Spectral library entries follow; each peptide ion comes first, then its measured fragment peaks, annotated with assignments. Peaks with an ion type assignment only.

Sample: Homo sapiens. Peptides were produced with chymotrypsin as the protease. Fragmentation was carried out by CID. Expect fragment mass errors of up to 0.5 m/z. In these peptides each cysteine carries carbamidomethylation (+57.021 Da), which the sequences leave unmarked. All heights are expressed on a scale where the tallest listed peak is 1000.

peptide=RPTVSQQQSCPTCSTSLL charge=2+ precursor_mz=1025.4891
MZ=669.36, int=122, id=b(6)
MZ=769.35, int=117, id=a(7)
MZ=797.45, int=318, id=b(7)
MZ=878.44, int=565, id=y(8)
MZ=879.47, int=382, id=y(8) M+1
MZ=903.64, int=332, id=b(16)^2
MZ=925.61, int=169, id=b(8)
MZ=926.48, int=100, id=b(8) M+1
MZ=960.16, int=1000, id=b(17)^2
MZ=1012.58, int=226, id=b(9)
MZ=1125.55, int=112, id=y(10)
MZ=1172.53, int=848, id=b(10)
MZ=1173.55, int=430, id=b(10) M+1
MZ=1370.67, int=139, id=b(12)
MZ=1371.61, int=141, id=b(12) M+1
Match confidence: almost certain, 99%

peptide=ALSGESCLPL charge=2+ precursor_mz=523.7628
MZ=185.16, int=12, id=b(2)
MZ=229.21, int=805, id=y(2)
MZ=272.18, int=11, id=b(3)
MZ=342.24, int=96, id=y(3)
MZ=440.24, int=29, id=b(5)-H2O
MZ=458.27, int=432, id=b(5)
MZ=459.26, int=49, id=b(5) M+1
MZ=502.28, int=37, id=y(4)
MZ=514.85, int=163, id=precursor-H2O^2
MZ=545.25, int=23, id=b(6)
MZ=589.29, int=343, id=y(5)
MZ=590.31, int=55, id=y(5) M+1
MZ=687.32, int=19, id=b(7)-H2O
MZ=705.31, int=96, id=b(7)
MZ=706.26, int=21, id=b(7) M+1
MZ=775.39, int=31, id=y(7)
MZ=800.36, int=154, id=b(8)-H2O
MZ=818.38, int=1000, id=b(8)
MZ=819.35, int=250, id=b(8) M+1
MZ=862.38, int=34, id=y(8)
MZ=863.35, int=10, id=y(8) M+1
MZ=915.46, int=18, id=b(9)
Match confidence: almost certain, 99%

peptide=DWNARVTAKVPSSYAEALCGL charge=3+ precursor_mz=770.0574
MZ=349.19, int=204, id=y(3)
MZ=571.50, int=173, id=b(10)^2
MZ=654.36, int=180, id=b(12)-H2O^2 or b(18)^3
MZ=662.38, int=57, id=y(6)
MZ=732.08, int=161, id=y(20)^3
MZ=733.70, int=109, id=y(14)^2
MZ=824.14, int=92, id=b(15)^2
MZ=888.62, int=230, id=b(16)^2
MZ=896.30, int=149, id=y(8)
MZ=914.57, int=74, id=b(8)
MZ=924.17, int=348, id=b(17)^2
MZ=980.78, int=1000, id=b(18)^2
MZ=1060.73, int=576, id=b(19)^2
MZ=1089.29, int=228, id=b(20)^2
MZ=1167.58, int=56, id=y(11)
Match confidence: highly likely, 90%

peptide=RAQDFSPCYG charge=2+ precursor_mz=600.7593
MZ=239.11, int=196, id=y(2)
MZ=356.27, int=48, id=b(3)
MZ=471.27, int=54, id=b(4)
MZ=496.20, int=847, id=y(4)
MZ=497.11, int=169, id=y(4) M+1
MZ=563.38, int=910, id=b(9)^2
MZ=583.23, int=421, id=y(5)
MZ=584.21, int=87, id=y(5) M+1
MZ=591.70, int=265, id=precursor-H2O^2
MZ=618.31, int=305, id=b(5)
MZ=619.24, int=59, id=b(5) M+1
MZ=705.36, int=1000, id=b(6)
MZ=706.31, int=210, id=b(6) M+1
MZ=730.29, int=36, id=y(6)
MZ=845.33, int=30, id=y(7)
MZ=962.43, int=496, id=b(8)
MZ=963.43, int=164, id=b(8) M+1
Match confidence: almost certain, 99%